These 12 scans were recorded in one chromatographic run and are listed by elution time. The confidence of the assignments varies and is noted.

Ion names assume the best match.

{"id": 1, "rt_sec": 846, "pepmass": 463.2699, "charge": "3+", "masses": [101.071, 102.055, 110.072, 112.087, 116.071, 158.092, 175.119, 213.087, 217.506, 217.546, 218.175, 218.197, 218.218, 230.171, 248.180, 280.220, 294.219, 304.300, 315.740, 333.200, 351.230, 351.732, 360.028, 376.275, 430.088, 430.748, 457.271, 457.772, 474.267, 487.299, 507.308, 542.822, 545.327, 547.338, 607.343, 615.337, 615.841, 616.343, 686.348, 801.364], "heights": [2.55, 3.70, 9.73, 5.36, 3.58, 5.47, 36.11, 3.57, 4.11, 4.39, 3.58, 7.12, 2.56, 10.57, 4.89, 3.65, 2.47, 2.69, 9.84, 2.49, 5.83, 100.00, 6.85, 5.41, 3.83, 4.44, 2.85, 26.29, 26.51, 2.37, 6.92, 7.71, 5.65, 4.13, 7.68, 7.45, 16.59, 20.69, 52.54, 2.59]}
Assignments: Imm-E (102.055) | Imm-R-NH3 (112.087) | y1-NH3 (158.092) | y1 (175.119) | internal DP (213.087) | cleaved tag (230.171) | b1^2 (294.219) | b2^2 (351.732) | precursor-H2O^3 (457.271) | b4^2 (457.772) | y4 (474.267) | b5^2 (507.308) | b6^2 (542.822) | b7^2 (607.343) | y6 (686.348) | y7 (801.364)
Potential peptides:
1. [+229.1629]-K[+229.1629]DPDVAER (confident)
Molecular formula: C54[13C]8H104N14[15N]2O19
Cleavages seen: 6 of 7
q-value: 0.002
Measured neutral mass: 1386.788 Da
Order not shown by the fragments: P3-D4

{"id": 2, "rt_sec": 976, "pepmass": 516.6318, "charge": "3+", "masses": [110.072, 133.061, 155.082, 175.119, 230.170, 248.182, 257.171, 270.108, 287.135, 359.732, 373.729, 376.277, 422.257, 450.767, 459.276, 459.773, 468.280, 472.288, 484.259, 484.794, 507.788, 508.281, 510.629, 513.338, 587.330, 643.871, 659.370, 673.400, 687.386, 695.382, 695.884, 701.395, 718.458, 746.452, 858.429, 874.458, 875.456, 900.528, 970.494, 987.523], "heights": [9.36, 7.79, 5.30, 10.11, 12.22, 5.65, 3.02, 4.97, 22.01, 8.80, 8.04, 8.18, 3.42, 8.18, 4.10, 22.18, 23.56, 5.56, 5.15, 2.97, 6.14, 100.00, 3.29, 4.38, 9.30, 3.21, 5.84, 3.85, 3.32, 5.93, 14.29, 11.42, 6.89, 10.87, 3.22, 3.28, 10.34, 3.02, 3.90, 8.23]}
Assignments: y1 (175.119) | cleaved tag (230.170) | precursor-H2O^3 (510.629) | b6^2 (587.330) | b7^2 (643.871) | b8^2 (687.386)
Potential peptides:
1. [+229.1629]-QK[+229.1629]AEEELSR (fairly confident)
Molecular formula: C60[13C]8H116N16[15N]2O22
Cleavages seen: 3 of 8
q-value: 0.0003
Measured neutral mass: 1546.874 Da
Order not shown by the fragments: Q1-E6

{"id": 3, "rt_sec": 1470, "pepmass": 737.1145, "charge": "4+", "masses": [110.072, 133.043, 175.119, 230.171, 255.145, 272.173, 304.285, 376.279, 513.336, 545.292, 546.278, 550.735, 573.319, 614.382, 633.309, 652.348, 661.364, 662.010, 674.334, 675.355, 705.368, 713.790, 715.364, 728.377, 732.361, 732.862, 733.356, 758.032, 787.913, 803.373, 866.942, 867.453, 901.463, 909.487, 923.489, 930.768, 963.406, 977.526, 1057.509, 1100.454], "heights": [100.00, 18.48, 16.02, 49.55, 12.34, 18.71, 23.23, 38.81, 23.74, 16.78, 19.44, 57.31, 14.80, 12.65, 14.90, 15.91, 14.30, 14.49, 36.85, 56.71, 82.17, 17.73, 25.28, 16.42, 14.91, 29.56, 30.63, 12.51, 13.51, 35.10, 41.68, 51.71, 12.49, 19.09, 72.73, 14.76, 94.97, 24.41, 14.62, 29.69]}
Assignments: Imm-H (110.072) | Imm-C(cam) (133.043) | y1 (175.119) | cleaved tag (230.171) | y2-NH3 (255.145) | y2 (272.173) | y4 (545.292) | y8^2 (550.735) | b4 (573.319) | y5 (674.334) | b8^2 (675.355) | b9-NH3^2 (715.364) | precursor-NH3^4 (732.862) | b5 (733.356) | b17^3 (758.032) | b11^2 (787.913) | y6 (803.373) | b13^2 (866.942) | b14^2 (923.489) | y7 (963.406) | y16^2 (1057.509) | y8 (1100.454)
Potential peptides:
1. [+229.1629]-ASGQC[+57.0215]VC[+57.0215]K[+229.1629]PGATGLHC[+57.0215]EEC[+57.0215]LPR (confident)
Molecular formula: C115[13C]8H203N35[15N]2O38S4
Cleavages seen: 13 of 21
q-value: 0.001
Measured neutral mass: 2944.429 Da
Order not shown by the fragments: A1-Q4, C7-K8, P9-A11, T12-G13, C19-L20

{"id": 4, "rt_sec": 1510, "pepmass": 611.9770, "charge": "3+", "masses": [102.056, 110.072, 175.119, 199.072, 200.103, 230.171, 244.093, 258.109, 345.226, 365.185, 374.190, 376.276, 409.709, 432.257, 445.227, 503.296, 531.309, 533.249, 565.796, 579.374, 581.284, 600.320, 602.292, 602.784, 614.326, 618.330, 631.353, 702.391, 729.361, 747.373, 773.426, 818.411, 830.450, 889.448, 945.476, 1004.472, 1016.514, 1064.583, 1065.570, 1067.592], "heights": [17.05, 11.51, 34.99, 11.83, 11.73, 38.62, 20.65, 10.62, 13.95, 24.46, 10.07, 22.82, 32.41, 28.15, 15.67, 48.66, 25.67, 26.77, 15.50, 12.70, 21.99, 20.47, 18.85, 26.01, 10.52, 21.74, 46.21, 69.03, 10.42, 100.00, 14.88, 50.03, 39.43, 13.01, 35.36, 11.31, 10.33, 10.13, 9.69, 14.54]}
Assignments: Imm-E (102.056) | y1 (175.119) | internal AQ (200.103) | cleaved tag (230.171) | internal ADG (244.093) | internal AAD (258.109) | y3 (345.226) | y4 (432.257) | y5 (503.296) | b4-H2O (600.320) | y6-NH3 (614.326) | b4 (618.330) | y6 (631.353) | y7 (702.391) | b5-H2O (729.361) | b5 (747.373) | y8 (773.426) | b6 (818.411) | y9 (830.450) | b7 (889.448) | y10 (945.476) | b8 (1004.472) | y11 (1016.514)
Potential peptides:
1. [+229.1629]-ETASEAADGAAQASGLR (confident)
Molecular formula: C71[13C]4H125N22[15N]O30
Cleavages seen: 12 of 16
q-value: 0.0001
Measured neutral mass: 1832.909 Da
Order not shown by the fragments: E1-S4, G15-L16

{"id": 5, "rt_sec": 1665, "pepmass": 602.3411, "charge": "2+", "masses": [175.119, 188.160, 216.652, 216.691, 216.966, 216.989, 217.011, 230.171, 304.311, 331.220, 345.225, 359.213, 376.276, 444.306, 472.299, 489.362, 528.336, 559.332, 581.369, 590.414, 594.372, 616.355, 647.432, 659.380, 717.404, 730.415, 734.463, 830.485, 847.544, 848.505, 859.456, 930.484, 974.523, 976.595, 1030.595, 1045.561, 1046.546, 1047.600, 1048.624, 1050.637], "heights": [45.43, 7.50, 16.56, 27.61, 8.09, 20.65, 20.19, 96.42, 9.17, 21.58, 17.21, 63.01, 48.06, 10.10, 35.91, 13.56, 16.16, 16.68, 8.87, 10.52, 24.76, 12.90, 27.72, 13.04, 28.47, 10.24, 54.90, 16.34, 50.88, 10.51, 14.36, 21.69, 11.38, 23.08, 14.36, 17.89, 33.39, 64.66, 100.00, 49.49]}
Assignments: y1 (175.119) | cleaved tag (230.171) | y3 (345.225) | b4 (528.336) | b5 (659.380) | b6 (730.415) | b7 (859.456) | b8 (930.484)
Potential peptides:
1. [+229.1629]-GGAIMAEAVR (fairly confident)
Molecular formula: C48[13C]4H91N14[15N]O15S
Cleavages seen: 6 of 9
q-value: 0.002
Measured neutral mass: 1202.668 Da
Order not shown by the fragments: G1-I4

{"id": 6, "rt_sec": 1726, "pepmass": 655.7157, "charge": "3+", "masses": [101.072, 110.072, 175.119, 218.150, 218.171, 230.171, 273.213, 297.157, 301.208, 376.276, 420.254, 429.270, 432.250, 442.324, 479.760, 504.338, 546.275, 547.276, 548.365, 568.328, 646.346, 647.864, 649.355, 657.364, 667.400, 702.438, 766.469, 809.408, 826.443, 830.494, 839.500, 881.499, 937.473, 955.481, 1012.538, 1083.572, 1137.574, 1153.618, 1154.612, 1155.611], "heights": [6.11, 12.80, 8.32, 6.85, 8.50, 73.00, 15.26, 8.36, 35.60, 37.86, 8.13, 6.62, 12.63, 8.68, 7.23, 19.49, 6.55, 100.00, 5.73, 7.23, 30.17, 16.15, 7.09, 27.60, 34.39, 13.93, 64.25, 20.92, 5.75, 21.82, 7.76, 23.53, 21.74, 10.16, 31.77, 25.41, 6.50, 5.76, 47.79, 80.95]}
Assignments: Imm-Q (101.072) | Imm-H (110.072) | cleaved tag (230.171) | y1 (376.276) | b5^2 (420.254) | b2 (442.324) | y3 (548.365) | b8^2 (568.328) | b4 (702.438) | y6 (830.494) | b5 (839.500)
Potential peptides:
1. [+229.1629]-VLPYHPAQPGQATK[+229.1629] (fairly confident)
Molecular formula: C85[13C]8H147N21[15N]2O23
Cleavages seen: 6 of 13
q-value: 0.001
Measured neutral mass: 1964.125 Da
Order not shown by the fragments: V1-L2, P3-Y4, P6-Q8, P9-Q11, A12-T13

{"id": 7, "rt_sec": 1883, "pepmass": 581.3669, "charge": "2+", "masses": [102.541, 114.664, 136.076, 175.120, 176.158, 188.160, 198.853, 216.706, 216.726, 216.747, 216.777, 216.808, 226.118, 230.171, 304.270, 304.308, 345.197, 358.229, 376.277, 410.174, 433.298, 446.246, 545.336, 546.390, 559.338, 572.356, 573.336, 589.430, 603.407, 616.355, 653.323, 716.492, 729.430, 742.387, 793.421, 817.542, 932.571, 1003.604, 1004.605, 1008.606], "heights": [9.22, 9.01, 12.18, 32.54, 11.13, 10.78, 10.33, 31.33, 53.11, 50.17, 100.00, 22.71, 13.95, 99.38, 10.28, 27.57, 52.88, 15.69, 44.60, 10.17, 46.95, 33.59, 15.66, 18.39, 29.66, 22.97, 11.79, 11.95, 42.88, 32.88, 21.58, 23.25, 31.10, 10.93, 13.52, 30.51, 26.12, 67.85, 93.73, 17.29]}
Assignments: cleaved tag (230.171) | b1 (345.197) | y1 (376.277) | y2 (433.298) | b2 (446.246) | y3 (546.390) | b3 (559.338) | precursor-H2O^2 (572.356) | y4 (603.407) | b4 (616.355) | y5 (716.492) | b5 (729.430) | y6 (817.542)
Potential peptides:
1. [+229.1629]-DTLGIGK[+229.1629] (fairly confident)
2. [+229.1629]-DTLGLGK[+229.1629] (doubtful)
Mass alone cannot separate the I and L versions.
Molecular formula: C46[13C]8H94N10[15N]2O15
Cleavages seen: 6 of 6
Measured neutral mass: 1160.719 Da
Order not shown by the fragments: none

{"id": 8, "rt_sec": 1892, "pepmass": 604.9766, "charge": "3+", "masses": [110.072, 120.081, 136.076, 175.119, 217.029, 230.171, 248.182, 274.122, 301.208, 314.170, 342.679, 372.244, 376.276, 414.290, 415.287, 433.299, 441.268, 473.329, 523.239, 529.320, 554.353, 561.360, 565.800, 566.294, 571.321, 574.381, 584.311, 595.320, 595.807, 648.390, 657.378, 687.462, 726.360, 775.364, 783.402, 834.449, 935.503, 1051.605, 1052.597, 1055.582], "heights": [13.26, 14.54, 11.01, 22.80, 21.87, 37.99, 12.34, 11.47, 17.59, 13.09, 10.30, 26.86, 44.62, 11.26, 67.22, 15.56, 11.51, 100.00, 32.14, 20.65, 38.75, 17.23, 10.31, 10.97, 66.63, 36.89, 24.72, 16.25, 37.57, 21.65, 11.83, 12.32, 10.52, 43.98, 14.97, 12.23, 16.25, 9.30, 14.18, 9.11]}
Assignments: y1 (175.119) | cleaved tag (230.171) | b1 (301.208) | b2 (372.244) | y5 (571.321) | b6 (775.364) | y7 (783.402)
Potential peptides:
1. [+229.1629]-AAGEC[+57.0215]GLAAPDPGLER (fairly confident)
Molecular formula: C73[13C]4H126N21[15N]O26S
Cleavages seen: 6 of 15
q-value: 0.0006
Measured neutral mass: 1811.908 Da
Order not shown by the fragments: G3-G6, L7-A9, P10-D11, P12-E15

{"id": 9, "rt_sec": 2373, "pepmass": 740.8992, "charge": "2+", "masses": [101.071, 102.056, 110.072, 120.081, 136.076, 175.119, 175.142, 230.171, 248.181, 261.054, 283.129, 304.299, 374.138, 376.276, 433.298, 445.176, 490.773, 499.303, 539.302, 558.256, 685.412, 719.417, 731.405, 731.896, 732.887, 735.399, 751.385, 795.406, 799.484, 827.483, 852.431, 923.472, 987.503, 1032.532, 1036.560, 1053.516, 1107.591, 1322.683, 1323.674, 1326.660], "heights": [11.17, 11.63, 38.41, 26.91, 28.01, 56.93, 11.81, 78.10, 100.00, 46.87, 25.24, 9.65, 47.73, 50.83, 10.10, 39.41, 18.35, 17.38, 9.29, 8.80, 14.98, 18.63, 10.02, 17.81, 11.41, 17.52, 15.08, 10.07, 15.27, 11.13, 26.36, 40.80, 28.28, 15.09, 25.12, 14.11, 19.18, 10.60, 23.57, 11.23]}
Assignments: Imm-Q (101.071) | Imm-E (102.056) | Imm-F (120.081) | y1 (175.119) | cleaved tag (230.171) | y6-NH3 (719.417) | precursor-H2O^2 (731.896)
Potential peptides:
1. [+229.1629]-QEEETLSFIR (tentative)
Measured neutral mass: 1479.784 Da

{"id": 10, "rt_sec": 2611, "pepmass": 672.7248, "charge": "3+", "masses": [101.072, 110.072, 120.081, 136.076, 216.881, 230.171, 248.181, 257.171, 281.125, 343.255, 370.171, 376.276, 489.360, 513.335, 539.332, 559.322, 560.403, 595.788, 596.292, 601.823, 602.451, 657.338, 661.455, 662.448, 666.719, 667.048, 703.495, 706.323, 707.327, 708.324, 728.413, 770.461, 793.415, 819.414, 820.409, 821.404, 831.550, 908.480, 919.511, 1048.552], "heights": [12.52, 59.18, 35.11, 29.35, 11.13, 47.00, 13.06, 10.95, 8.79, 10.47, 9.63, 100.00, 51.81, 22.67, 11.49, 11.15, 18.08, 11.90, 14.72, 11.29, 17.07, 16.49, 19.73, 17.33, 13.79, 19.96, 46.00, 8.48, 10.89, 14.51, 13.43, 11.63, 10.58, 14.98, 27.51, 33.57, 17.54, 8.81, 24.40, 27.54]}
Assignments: Imm-Q (101.072) | Imm-H (110.072) | Imm-Y (136.076) | cleaved tag (230.171) | b1 (343.255) | y1 (376.276) | y2 (489.360) | b9^2 (657.338) | precursor-H2O^3 (666.719) | precursor-NH3^3 (667.048) | y4 (703.495) | y5 (831.550) | b6 (919.511) | b7 (1048.552)
Potential peptides:
1. [+229.1629]-LLNAYDEHQTLLK[+229.1629] (confident)
Molecular formula: C86[13C]8H152N20[15N]2O26
Cleavages seen: 7 of 12
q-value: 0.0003
Measured neutral mass: 2015.153 Da
Order not shown by the fragments: L2-D6, T10-L11

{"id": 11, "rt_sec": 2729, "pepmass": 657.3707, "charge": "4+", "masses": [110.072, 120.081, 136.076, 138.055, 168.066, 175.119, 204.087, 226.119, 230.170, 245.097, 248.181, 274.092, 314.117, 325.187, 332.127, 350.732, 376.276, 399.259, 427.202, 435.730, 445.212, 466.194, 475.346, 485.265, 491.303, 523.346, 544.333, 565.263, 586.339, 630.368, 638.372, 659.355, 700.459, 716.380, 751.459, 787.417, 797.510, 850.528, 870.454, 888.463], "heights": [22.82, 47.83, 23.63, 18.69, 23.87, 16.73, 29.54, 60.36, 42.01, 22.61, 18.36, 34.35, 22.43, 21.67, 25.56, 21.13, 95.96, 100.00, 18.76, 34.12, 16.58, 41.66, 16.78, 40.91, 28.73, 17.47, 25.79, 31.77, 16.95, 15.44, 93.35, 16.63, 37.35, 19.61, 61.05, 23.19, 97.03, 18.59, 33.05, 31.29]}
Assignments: cleaved tag (230.170) | internal PM[+15.9949]S-H2O (314.117) | internal PQV (325.187) | internal PM[+15.9949]S (332.127) | y4^2 (350.732) | y1 (376.276) | y5^2 (399.259) | internal PM[+15.9949]SL (445.212) | y2 (475.346) | b5 (659.355) | y4 (700.459) | b6 (716.380) | b7 (787.417) | y5 (797.510) | b8-H2O (870.454) | b8 (888.463)
Potential peptides:
1. [+229.1629]-GTEAAGATVVEAVPM[+15.9949]SLPPQVK[+229.1629] (fairly confident)
Molecular formula: C110[13C]8H198N26[15N]2O36S
Cleavages seen: 8 of 21
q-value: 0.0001
Measured neutral mass: 2625.454 Da
Order not shown by the fragments: G1-A5, V9-L17, P19-Q20

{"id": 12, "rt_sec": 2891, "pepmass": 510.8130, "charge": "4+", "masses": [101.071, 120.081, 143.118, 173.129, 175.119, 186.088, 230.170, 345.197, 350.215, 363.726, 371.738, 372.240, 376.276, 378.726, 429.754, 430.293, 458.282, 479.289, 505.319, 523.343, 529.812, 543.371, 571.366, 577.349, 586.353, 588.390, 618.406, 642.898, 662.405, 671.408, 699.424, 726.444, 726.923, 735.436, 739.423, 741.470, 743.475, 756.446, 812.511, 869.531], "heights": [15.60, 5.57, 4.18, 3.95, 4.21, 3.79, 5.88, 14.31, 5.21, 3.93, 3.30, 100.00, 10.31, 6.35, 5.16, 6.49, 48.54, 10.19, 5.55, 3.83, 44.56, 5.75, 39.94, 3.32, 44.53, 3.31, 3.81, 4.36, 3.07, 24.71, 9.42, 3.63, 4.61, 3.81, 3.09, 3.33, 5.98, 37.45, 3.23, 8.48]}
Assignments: Imm-Q (101.071) | y1 (175.119) | internal QG (186.088) | cleaved tag (230.170) | b1 (345.197) | y4-NH3^2 (363.726) | y4^2 (372.240) | y5^2 (429.754) | b2 (458.282) | y6^2 (479.289) | y7^2 (529.812) | a3 (543.371) | b3 (571.366) | y8-H2O^2 (577.349) | y8^2 (586.353) | y9^2 (642.898) | y10-H2O^2 (662.405) | y10^2 (671.408) | b4 (699.424) | y4-NH3 (726.444) | y11-NH3^2 (726.923) | y11^2 (735.436) | b5-NH3 (739.423) | y4 (743.475) | b5 (756.446) | b6 (869.531)
Potential peptides:
1. [+229.1629]-DLIQGLLTVDPNK[+229.1629]R (confident)
Molecular formula: C85[13C]8H160N22[15N]2O26
Cleavages seen: 11 of 13
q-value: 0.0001
Measured neutral mass: 2039.223 Da
Order not shown by the fragments: P11-K13

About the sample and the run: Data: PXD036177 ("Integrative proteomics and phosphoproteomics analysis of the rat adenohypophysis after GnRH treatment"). Sample from Rattus norvegicus. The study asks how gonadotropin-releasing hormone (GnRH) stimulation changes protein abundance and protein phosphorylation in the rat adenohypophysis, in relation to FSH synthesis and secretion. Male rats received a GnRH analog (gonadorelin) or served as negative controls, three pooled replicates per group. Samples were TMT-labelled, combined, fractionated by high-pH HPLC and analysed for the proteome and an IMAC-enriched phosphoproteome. Experimental condition: material: adenohypophysis; multiplexed conditions: negative control and GnRH (gonadorelin) treated. Digestion enzyme: trypsin. Tandem mass spectra were obtained on Q Exactive HF by means of HCD fragmentation.